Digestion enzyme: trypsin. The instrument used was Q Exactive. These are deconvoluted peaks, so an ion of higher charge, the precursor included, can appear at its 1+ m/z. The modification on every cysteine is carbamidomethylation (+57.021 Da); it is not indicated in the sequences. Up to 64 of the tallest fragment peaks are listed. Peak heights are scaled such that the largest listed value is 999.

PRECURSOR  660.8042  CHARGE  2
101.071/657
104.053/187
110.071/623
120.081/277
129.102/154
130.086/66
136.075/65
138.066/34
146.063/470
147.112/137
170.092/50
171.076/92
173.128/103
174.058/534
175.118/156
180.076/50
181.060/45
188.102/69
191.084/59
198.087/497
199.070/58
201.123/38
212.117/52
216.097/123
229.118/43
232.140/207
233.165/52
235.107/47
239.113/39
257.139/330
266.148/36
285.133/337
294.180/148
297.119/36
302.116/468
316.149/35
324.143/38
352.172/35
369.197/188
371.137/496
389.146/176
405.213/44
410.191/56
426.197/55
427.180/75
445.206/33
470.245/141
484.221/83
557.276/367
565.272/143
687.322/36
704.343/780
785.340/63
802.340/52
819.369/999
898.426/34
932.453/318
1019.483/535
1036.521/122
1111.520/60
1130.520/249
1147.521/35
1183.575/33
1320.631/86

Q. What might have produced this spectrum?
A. (+42.01)-MQSIDFSTHGR
Estimated probability: 99%

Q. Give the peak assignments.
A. y1 175.118, y2 232.140, y3 369.197, y4 470.245, y5 557.276, y6 704.343, y7 819.369, y7^2 410.191, y8 932.453, y9 1019.483, b1 174.058, b2 302.116, b3 389.146, y3-NH3 352.172, y6-NH3 687.322, y7-NH3 802.340, y10-NH3 1130.520, y10-H2O^2 565.272, b3-H2O 371.137, b4-H2O 484.221, a1 146.063, int SI-CO 173.128, int QS-CO 188.102, int QS-H2O 198.087, int SI 201.123, int QS 216.097, int ID 229.118, int FS 235.107, int TH 239.113, int SID 316.149, imm Q 101.071, imm M 104.053, imm H 110.071, imm F 120.081